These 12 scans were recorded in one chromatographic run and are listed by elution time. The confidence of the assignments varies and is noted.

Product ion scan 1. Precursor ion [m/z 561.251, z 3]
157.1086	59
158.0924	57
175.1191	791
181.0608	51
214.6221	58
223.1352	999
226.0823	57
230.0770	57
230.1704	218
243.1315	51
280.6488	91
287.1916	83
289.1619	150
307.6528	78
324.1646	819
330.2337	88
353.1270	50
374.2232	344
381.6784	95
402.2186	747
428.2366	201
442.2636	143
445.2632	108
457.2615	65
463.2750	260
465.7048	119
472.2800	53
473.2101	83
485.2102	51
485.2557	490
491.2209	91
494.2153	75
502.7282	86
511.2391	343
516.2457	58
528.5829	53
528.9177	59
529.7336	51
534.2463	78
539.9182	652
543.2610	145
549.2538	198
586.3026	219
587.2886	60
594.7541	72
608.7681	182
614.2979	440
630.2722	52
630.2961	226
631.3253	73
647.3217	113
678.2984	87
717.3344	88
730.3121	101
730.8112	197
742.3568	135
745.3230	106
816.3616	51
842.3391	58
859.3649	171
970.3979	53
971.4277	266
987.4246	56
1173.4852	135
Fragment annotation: y1 +R at 175.12 | y3 +NR at 445.26 | y3 2+ at 223.14 | y4 2+ +D at 280.65 | y5 +S at 647.32 | y5 2+ at 324.16 | y6 2+ +D at 381.68 | y8 2+ +QN at 502.73 | b1 +[TMT6plex]-G at 287.19 | b2 +D at 402.22 | b3 +M[Oxidation] at 549.25 | b4 +E at 678.30 | y1-H2O at 157.11 | y1-NH3 at 158.09 | y3-NH3 at 428.24 | y3-NH3 2+ at 214.62 | y4-NH3 at 543.26 | y5-NH3 at 630.30 | y6-NH3 at 745.32 | y7-NH3 at 859.36 | y8-NH3 at 987.42 | y8-NH3 2+ at 494.22 | b3-CH4SO at 485.26 | b4-CH4SO at 614.30 | b5-CH4SO at 742.36 | b7-CH4SO at 971.43 | b9-CH4SO at 1173.49 | a2 at 374.22 | parent-CH4SO 3+ at 539.92 | int ND at 230.08 | int SDNR at 473.21 | cleaved tag at 230.17
Proposed peptide: [TMT6plex]-GDM[Oxidation]EQNDSDNRR, probability 99%
Elemental formula: C60[13C]4H105N22[15N]O28S
Backbone bonds with an ion: 9 of 11
Source protein: Ras GTPase-activating protein-binding protein 2 (G3BP2, Q9UN86)
Measured neutral mass: 1680.731 Da
Stretches of unproven order: Q5-N6, N10-R11

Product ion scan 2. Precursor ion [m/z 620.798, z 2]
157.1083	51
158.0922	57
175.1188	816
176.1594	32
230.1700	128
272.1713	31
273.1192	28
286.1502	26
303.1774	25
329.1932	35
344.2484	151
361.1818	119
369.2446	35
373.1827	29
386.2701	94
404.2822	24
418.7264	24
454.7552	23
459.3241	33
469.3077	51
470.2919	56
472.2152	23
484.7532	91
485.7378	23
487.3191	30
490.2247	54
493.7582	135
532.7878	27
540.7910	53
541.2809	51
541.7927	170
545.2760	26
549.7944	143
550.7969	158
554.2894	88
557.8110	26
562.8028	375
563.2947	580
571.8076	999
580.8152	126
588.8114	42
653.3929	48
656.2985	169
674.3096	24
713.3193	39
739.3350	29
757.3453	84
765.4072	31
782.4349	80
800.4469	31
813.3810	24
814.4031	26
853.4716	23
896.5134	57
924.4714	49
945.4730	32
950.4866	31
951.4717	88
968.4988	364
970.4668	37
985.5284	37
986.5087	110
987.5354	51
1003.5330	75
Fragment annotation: y1 +R at 175.12 | y3 +AD at 361.18 | y4 +E at 490.22 | b1 +[TMT6plex]-R at 386.27 | b2 +T at 487.32 | y1-H2O at 157.11 | y1-NH3 at 158.09 | y2-NH3 at 273.12 | y4-H2O at 472.22 | y6-H3PO4 at 656.30 | y7-H3PO4 at 757.35 | b2-H2O at 469.31 | b2-NH3 at 470.29 | b4-H3PO4 at 653.39 | b5-H3PO4 at 782.43 | b6-H3PO4 at 853.47 | b7-H3PO4 at 968.50 | b7-H3PO4 2+ at 484.75 | a2 at 459.32 | parent-H3PO4 2+ at 571.81 | cleaved tag at 230.17
Proposed peptide: [TMT6plex]-RTPS[Phospho]EADR, probability 95%; else [TMT6plex]-RT[Phospho]PSEADR, probability 5%
The peaks do not settle the modification site.
Elemental formula: C44[13C]4H83N15[15N]O20P
Backbone bonds with an ion: 5 of 7
Source protein: Protein numb homolog (NUMB, P49757)
Measured neutral mass: 1239.581 Da
Stretches of unproven order: P3-S4, A6-D7

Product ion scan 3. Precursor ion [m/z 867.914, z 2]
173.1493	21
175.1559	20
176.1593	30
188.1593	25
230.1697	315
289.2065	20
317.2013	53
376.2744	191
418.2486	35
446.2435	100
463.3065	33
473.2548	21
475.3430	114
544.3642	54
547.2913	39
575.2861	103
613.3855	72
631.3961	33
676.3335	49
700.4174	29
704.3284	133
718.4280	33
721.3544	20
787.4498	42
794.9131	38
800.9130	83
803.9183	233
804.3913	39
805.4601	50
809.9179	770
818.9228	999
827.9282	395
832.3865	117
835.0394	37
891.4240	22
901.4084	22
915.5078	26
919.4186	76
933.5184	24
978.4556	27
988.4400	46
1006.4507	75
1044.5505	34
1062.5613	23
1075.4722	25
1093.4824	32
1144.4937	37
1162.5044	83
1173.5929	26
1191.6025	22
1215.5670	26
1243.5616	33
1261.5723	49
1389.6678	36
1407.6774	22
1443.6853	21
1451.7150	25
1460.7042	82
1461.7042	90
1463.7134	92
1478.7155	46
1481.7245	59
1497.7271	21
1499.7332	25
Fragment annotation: y1 +K[TMT6plex] at 376.27 | y2 +V at 475.34 | b1 +[TMT6plex]-S at 317.20 | b2 +E at 446.24 | b3 +E at 575.29 | b4 +E at 704.33 | b5 +Q at 832.39 | b6 +S at 919.42 | b7 +S at 1006.45 | b8 +S at 1093.48 | y3-H3PO4 at 544.36 | y4-H3PO4 at 631.40 | y5-H3PO4 at 718.43 | y6-H3PO4 at 805.46 | y7-H3PO4 at 933.52 | y8-H3PO4 at 1062.56 | y9-H3PO4 at 1191.60 | b6-H2O at 901.41 | b7-H2O at 988.44 | b8-H2O at 1075.47 | b9-H3PO4 at 1162.50 | b10-H3PO4 at 1261.57 | a1 at 289.21 | a2 at 418.25 | a3 at 547.29 | a4 at 676.33 | a5 at 804.39 | a6 at 891.42 | a7 at 978.46 | parent-H3PO4 2+ at 818.92 | cleaved tag at 230.17
Proposed peptide: [TMT6plex]-SEEEQSSSS[Phospho]VK[TMT6plex], probability 98%
Elemental formula: C62[13C]8H118N15[15N]2O31P
Backbone bonds with an ion: 10 of 10
Source protein: Heterogeneous nuclear ribonucleoproteins C1/C2 (HNRNPC, P07910)
Measured neutral mass: 1733.813 Da
Stretches of unproven order: none

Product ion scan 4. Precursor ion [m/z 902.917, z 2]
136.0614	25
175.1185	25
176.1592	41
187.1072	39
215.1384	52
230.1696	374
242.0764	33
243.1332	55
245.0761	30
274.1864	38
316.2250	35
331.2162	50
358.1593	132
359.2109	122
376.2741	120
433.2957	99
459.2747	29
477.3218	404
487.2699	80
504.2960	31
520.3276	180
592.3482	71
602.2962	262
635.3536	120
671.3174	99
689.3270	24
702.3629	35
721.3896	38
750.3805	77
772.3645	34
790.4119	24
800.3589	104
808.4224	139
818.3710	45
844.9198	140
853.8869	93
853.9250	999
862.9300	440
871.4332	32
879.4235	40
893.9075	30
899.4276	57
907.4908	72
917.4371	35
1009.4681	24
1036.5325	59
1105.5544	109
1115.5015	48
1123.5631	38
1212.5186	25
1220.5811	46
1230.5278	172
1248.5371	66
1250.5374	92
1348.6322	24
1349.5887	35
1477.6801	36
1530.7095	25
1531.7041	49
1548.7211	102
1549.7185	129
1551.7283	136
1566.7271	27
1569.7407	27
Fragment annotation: y1 +K[TMT6plex] at 376.27 | y2 +T at 477.32 | y3 +D at 592.35 | y4 +E at 721.39 | y5 +S at 808.42 | y6 +V at 907.49 | y7 +E at 1036.53 | b1 +[TMT6plex]-E at 359.21 | b2 +Q at 487.27 | b3 +D at 602.30 | y5-H2O at 790.41 | y8-H3PO4 at 1105.55 | y9-H3PO4 at 1220.58 | y10-H3PO4 at 1348.63 | b4-H3PO4 at 671.32 | b5-H3PO4 at 800.36 | b6-H3PO4 at 899.43 | b8-H3PO4 at 1115.50 | b9-H3PO4 at 1230.53 | a1 at 331.22 | a2 at 459.27 | parent-H3PO4 2+ at 853.93 | parent-H2O 2+ at 893.91 | int VS at 187.11 | int ED at 245.08 | cleaved tag at 230.17
Proposed peptide: [TMT6plex]-EQDS[Phospho]EVSEDTK[TMT6plex], probability 95%
Elemental formula: C65[13C]8H120N15[15N]2O33P
Backbone bonds with an ion: 10 of 10
Source protein: SWI/SNF complex subunit SMARCC1 (SMARCC1, Q92922)
Measured neutral mass: 1803.819 Da
Stretches of unproven order: none

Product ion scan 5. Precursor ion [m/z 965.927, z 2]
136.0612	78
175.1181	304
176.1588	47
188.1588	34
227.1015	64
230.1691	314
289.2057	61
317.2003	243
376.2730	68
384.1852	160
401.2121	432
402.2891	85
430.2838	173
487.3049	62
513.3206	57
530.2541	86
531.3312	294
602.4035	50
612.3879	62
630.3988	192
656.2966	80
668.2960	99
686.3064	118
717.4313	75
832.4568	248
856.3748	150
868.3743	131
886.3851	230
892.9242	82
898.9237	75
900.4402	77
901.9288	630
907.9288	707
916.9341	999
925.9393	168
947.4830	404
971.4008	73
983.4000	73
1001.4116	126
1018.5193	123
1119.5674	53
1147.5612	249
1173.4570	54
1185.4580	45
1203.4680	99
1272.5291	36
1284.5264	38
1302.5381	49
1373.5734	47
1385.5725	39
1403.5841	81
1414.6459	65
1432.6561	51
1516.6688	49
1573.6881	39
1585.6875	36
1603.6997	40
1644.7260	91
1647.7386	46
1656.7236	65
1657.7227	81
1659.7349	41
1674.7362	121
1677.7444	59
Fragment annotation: y1 +R at 175.12 | y3 +PE at 401.21 | y4 +E at 530.25 | b1 +[TMT6plex]-S at 317.20 | b2 +L at 430.28 | b3 +T at 531.33 | b4 +V at 630.40 | b5 +S at 717.43 | b6 +D at 832.46 | b7 +D at 947.48 | b8 +A at 1018.52 | b9 +E at 1147.56 | y3-NH3 at 384.19 | y6-H3PO4 at 686.31 | y8-H3PO4 at 886.39 | y9-H3PO4 at 1001.41 | y11-H3PO4 at 1203.47 | y12-H3PO4 at 1302.54 | y13-H3PO4 at 1403.58 | y14-H3PO4 at 1516.67 | b3-H2O at 513.32 | b4-H2O at 612.39 | b12-H3PO4 at 1432.66 | a1 at 289.21 | a2 at 402.29 | a4 at 602.40 | a9 at 1119.57 | parent-H3PO4 2+ at 916.93 | int EP at 227.10 | cleaved tag at 230.17
Proposed peptide: [TMT6plex]-SLTVSDDAESS[Phospho]EPER, probability 65%; else [TMT6plex]-SLTVSDDAES[Phospho]SEPER, probability 30%
The peaks do not settle the modification site.
Source protein: Biorientation of chromosomes in cell division protein 1-like 1 (BOD1L1, Q8NFC6)
Measured neutral mass: 1929.839 Da

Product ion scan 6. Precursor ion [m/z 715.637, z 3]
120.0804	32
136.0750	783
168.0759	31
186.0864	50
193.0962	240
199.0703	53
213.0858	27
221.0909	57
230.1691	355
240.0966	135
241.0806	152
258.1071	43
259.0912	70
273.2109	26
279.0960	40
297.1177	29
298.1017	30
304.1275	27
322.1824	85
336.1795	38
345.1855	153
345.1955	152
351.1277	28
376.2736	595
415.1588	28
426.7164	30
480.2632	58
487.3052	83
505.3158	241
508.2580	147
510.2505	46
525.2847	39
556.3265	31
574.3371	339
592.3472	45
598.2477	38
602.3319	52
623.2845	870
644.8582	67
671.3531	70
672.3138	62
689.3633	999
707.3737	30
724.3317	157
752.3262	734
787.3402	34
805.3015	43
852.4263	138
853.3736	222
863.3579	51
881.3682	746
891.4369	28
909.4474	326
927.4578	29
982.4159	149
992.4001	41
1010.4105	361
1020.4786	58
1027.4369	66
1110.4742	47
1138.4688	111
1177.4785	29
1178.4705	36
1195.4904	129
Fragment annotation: y1 +K[TMT6plex] at 376.27 | y2 +E at 505.32 | y3 +S[Phospho] at 672.31 | y4 +D at 787.34 | b1 +[TMT6plex]-D at 345.20 | b2 +Y at 508.26 | b3 +D at 623.28 | b4 +E at 752.33 | b5 +E at 881.37 | b6 +E at 1010.41 | b7 +Q at 1138.47 | b8 +G at 1195.49 | y2-H2O at 487.31 | y3-H3PO4 at 574.34 | y4-H3PO4 at 689.36 | y4-H3PO4 2+ at 345.19 | y5-H3PO4 at 852.43 | y5-H3PO4 2+ at 426.72 | y6-H3PO4 at 909.45 | b5-H2O at 863.36 | b6-H2O at 992.40 | b8-H2O at 1177.48 | b8-NH3 at 1178.47 | a2 at 480.26 | a4 at 724.33 | a5 at 853.37 | a6 at 982.42 | a7 at 1110.47 | int QG at 186.09 | int GY-CO at 193.10 | int GY at 221.09 | int EQ-H2O at 240.10 | int EE-H2O at 241.08 | int EQ at 258.11 | int EE at 259.09 | int YD at 279.10 | immonium Y at 136.08 | cleaved tag at 230.17
Proposed peptide: [TMT6plex]-DYDEEEQGYDS[Phospho]EK[TMT6plex], probability 99%
Elemental formula: C82[13C]8H132N17[15N]2O39P
Backbone bonds with an ion: 12 of 12
Source protein: Serine/arginine-rich splicing factor 11 (SRSF11, Q05519)
Measured neutral mass: 2143.889 Da
Stretches of unproven order: none

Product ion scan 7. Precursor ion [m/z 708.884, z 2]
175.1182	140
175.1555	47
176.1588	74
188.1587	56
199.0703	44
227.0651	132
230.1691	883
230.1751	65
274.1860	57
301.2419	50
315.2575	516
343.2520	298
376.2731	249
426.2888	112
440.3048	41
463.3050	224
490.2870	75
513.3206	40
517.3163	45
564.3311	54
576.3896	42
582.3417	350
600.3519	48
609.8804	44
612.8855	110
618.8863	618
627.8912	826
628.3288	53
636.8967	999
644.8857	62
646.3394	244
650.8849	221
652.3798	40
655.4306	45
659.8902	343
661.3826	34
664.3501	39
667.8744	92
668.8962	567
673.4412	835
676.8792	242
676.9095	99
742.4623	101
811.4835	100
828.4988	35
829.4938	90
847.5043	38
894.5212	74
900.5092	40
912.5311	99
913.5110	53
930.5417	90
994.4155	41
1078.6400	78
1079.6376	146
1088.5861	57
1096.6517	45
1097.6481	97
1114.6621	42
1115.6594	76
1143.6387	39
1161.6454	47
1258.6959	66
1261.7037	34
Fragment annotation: y1 +K[TMT6plex] at 376.27 | y2 +S at 463.31 | y3 +L at 576.39 | y4 +P at 673.44 | b1 +[TMT6plex]-I at 343.25 | b2 +M[Oxidation] at 490.29 | y4-H2O at 655.43 | y5-H3PO4 at 742.46 | y6-H3PO4 at 829.49 | b2-CH4SO at 426.29 | b3-CH4SO at 513.32 | b4-H3PO4 at 646.34 | a1 at 315.26 | parent-H3PO4 2+ at 659.89 | parent-CH4SO 2+ at 676.88 | cleaved tag at 230.17
Proposed peptide: [TMT6plex]-IM[Oxidation]SS[Phospho]PLSK[TMT6plex], probability 90%; else [TMT6plex]-IM[Oxidation]S[Phospho]SPLSK[TMT6plex], probability 10%
The peaks do not settle the modification site.
Elemental formula: C53[13C]8H108N11[15N]2O20PS
Backbone bonds with an ion: 6 of 7
Measured neutral mass: 1415.753 Da
Stretches of unproven order: S3-S4

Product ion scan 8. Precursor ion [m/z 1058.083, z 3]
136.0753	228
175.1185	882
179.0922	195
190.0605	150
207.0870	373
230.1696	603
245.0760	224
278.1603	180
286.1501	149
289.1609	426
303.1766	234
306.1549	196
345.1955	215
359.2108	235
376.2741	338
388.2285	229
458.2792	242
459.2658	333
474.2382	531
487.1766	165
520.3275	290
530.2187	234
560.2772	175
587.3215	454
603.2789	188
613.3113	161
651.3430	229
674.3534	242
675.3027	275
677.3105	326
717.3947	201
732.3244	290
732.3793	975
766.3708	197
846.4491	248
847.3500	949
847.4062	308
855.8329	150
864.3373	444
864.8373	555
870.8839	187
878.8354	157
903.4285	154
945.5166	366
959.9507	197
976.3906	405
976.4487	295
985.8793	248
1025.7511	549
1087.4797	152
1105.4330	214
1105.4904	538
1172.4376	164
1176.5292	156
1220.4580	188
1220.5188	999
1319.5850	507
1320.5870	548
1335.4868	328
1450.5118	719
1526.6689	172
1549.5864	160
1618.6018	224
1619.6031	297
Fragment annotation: y1 +R at 175.12 | y2 +Q at 303.18 | y4 +GV at 459.27 | y6 +C[Carbamidomethyl]L at 732.38 | y7 +D at 847.41 | y8 +E at 976.45 | y9 +E at 1105.49 | y10 +D at 1220.52 | y11 +V at 1319.59 | b1 +[TMT6plex]-E at 359.21 | b2 +D at 474.24 | b3 +E at 603.28 | b4 +E at 732.32 | b5 +D at 847.35 | b6 +E at 976.39 | b7 +E at 1105.43 | b8 +D at 1220.46 | b9 +D at 1335.49 | b10 +D at 1450.51 | b11 +V at 1549.59 | y2-NH3 at 286.15 | y9-H2O at 1087.48 | b12-H3PO4 at 1618.60 | int DE at 245.08 | cleaved tag at 230.17 | y11 13C at 1320.59 | b12-H3PO4 13C at 1619.60
Proposed peptide: [TMT6plex]-EDEEDEEDDDVS[Phospho]HVDEEDC[Carbamidomethyl]LGVQR, probability 99%
Elemental formula: C119[13C]4H188N32[15N]O61PS
Backbone bonds with an ion: 20 of 23
Source protein: Peroxisomal membrane protein PEX14 (PEX14, O75381)
Measured neutral mass: 3171.227 Da
Stretches of unproven order: S12-H13, C19-L20, G21-V22

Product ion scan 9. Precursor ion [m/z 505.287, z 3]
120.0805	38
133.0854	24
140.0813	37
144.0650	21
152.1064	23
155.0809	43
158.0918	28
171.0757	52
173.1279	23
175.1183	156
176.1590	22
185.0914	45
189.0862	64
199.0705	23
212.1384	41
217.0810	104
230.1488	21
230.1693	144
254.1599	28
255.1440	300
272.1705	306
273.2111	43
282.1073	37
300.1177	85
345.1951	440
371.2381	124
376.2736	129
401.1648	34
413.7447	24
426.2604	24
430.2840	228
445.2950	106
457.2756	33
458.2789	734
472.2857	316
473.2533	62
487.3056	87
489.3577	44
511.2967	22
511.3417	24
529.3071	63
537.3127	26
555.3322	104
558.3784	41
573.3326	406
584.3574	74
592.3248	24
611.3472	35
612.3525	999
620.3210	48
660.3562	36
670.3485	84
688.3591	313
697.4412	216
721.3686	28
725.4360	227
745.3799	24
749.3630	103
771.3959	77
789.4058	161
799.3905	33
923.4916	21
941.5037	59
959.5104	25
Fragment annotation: y1 +R at 175.12 | y2 +P at 272.17 | y3 +V at 371.24 | y4 +T at 472.29 | y5 +T at 573.33 | y6 +D at 688.36 | y7 +T at 789.41 | y9 +GL at 959.51 | b1 +[TMT6plex]-D at 345.20 | b2 +I at 458.28 | b3 +P at 555.33 | b4 +G at 612.35 | b5 +L at 725.44 | b7 +TD at 941.50 | y1-NH3 at 158.09 | y2-H2O at 254.16 | y2-NH3 at 255.14 | y6-H2O at 670.35 | y7-H2O at 771.40 | b7-H2O at 923.49 | a2 at 430.28 | a4 at 584.36 | a5 at 697.44 | int PG at 155.08 | int TD-CO at 189.09 | int TD-H2O at 199.07 | int TD at 217.08 | cleaved tag at 230.17
Proposed peptide: [TMT6plex]-DIPGLTDTTVPR, probability 99%
Elemental formula: C63[13C]4H113N16[15N]O22
Backbone bonds with an ion: 11 of 11
Source protein: Small ribosomal subunit protein eS6 (RPS6, P62753)
Measured neutral mass: 1512.839 Da
Stretches of unproven order: none

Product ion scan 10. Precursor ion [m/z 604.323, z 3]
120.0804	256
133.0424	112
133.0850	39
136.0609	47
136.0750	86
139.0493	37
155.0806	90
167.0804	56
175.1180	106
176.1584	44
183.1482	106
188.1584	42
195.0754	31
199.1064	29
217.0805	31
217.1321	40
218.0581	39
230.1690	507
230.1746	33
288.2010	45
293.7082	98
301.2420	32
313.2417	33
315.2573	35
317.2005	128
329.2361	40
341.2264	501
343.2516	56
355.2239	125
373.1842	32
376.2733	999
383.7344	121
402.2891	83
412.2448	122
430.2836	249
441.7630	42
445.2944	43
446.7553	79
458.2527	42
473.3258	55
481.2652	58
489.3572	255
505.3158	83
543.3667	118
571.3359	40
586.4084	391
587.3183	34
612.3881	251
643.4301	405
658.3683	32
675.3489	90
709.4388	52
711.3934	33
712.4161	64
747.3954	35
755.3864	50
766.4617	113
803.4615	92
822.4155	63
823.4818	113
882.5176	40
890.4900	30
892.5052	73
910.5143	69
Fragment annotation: y1 +K[TMT6plex] at 376.27 | y2 +I at 489.36 | y3 +P at 586.41 | y3 2+ at 293.71 | y4 +G at 643.43 | y5 +C[Carbamidomethyl] at 803.46 | y6 +S at 890.49 | b1 +[TMT6plex]-S at 317.20 | b2 +I at 430.28 | b3 +L at 543.37 | b4-H3PO4 at 612.39 | b5-H3PO4 at 709.44 | b6-H3PO4 at 766.46 | b7-H3PO4 at 823.48 | b8-H3PO4 at 910.51 | a2 at 402.29 | int PG at 155.08 | int C[Carbamidomethyl]G at 218.06 | immonium C(cam) at 133.04 | cleaved tag at 230.17
Proposed peptide: [TMT6plex]-SILS[Phospho]PGGSC[Carbamidomethyl]GPIK[TMT6plex], probability 99%
Elemental formula: C70[13C]8H134N17[15N]2O25PS
Backbone bonds with an ion: 9 of 12
Source protein: General transcription factor II-I (GTF2I, P78347)
Measured neutral mass: 1809.947 Da
Stretches of unproven order: S4-G7

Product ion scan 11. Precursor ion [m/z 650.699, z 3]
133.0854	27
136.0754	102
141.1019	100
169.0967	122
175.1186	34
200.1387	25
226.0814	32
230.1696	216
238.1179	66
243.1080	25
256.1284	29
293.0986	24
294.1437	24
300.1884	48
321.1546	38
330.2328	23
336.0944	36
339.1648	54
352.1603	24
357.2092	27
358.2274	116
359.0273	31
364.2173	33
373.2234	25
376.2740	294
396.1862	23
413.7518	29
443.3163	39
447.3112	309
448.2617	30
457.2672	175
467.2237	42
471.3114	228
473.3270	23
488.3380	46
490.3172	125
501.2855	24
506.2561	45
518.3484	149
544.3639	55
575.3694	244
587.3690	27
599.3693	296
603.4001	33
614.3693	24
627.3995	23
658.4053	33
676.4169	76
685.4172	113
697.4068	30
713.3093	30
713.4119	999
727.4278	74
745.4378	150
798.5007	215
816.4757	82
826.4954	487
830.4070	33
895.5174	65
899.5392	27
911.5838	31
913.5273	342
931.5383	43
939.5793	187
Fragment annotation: y1 +K[TMT6plex] at 376.27 | y2 +A at 447.31 | y3 +A at 518.35 | y4 +G at 575.37 | y5 +T at 676.42 | y8 2+ +PAS[Phospho] at 506.26 | b2 +[TMT6plex]-GA at 358.23 | b3 +L at 471.31 | b4 +Q at 599.37 | b5 +N at 713.41 | b6 +I at 826.50 | b7 +I at 939.58 | y5-H2O at 658.41 | y6-H3PO4 at 745.44 | y6-H3PO4 2+ at 373.22 | y7-H3PO4 at 816.48 | y8-H3PO4 at 913.53 | y8-H3PO4 2+ at 457.27 | a2 at 330.23 | a3 at 443.32 | a5 at 685.42 | a6 at 798.50 | a7 at 911.58 | int PA-CO at 141.10 | int PA at 169.10 | int QN at 243.11 | int PAS[Phospho] at 336.09 | cleaved tag at 230.17
Proposed peptide: [TMT6plex]-GALQNIIPAS[Phospho]TGAAK[TMT6plex], probability 95%
Elemental formula: C77[13C]8H147N20[15N]2O27P
Backbone bonds with an ion: 11 of 14
Source protein: Glyceraldehyde-3-phosphate dehydrogenase (GAPDH, P04406)
Measured neutral mass: 1949.075 Da
Stretches of unproven order: G1-A2, P8-S10

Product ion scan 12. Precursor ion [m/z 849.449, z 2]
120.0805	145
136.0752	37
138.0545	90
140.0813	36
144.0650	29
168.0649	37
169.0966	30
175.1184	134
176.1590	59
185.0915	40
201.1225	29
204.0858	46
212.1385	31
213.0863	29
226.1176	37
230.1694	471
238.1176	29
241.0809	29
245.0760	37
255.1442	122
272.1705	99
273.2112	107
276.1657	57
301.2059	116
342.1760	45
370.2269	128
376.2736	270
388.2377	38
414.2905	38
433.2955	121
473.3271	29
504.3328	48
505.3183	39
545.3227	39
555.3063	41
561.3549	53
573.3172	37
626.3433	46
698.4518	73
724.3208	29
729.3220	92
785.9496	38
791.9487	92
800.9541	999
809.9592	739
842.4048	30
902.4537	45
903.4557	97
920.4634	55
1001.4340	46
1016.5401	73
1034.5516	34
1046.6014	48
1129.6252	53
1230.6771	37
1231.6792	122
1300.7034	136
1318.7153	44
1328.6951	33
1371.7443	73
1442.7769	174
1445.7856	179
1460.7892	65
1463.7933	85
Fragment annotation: y1 +R at 175.12 | y2 +P at 272.17 | y6 at 698.45 | y11 at 1230.68 | b1 +[TMT6plex]-A at 301.21 | b5 at 724.32 | y2-NH3 at 255.14 | y3-NH3 at 342.18 | b2-H3PO4 at 370.23 | b4-H3PO4 at 555.31 | b5-H3PO4 at 626.34 | b7-H3PO4 at 902.45 | a1 at 273.21 | immonium F at 120.08 | cleaved tag at 230.17
Proposed peptide: [TMT6plex]-AS[Phospho]GQAFELILSPR, probability 99%
Elemental formula: C70[13C]4H122N18[15N]O24P
Backbone bonds with an ion: 6 of 12
Source protein: Stathmin (STMN1, P16949)
Measured neutral mass: 1696.883 Da
Stretches of unproven order: G3-A5, F6-E7, L8-S11

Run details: Organism of origin: Homo sapiens. The study compares the proteome and phosphoproteome of the K562 chronic myeloid leukemia cell line with an imatinib-resistant derivative (ImR), cultured with or without imatinib, to find mediators of tyrosine kinase inhibitor resistance. Further TMT plexes compare ImR cells with LIN28A shRNA knockdown against scrambled control, and K562 cells overexpressing LIN28A against empty vector. Each run is a high-pH fraction of one multiplexed TMT-11plex pool, so conditions are mixed within each run. SP3 cleanup, LysC/trypsin digestion, TMT-11plex labelling with pervanadate-treated pTyr booster channel; SH2-superbinder pTyr enrichment then Ti4+-IMAC pSer/pThr enrichment; high-pH reversed-phase fractionation; nanoLC C18 on a Q Exactive Plus in DDA mode. Digestion enzyme: trypsin. Fragmentation: HCD; instrument: Q Exactive Plus.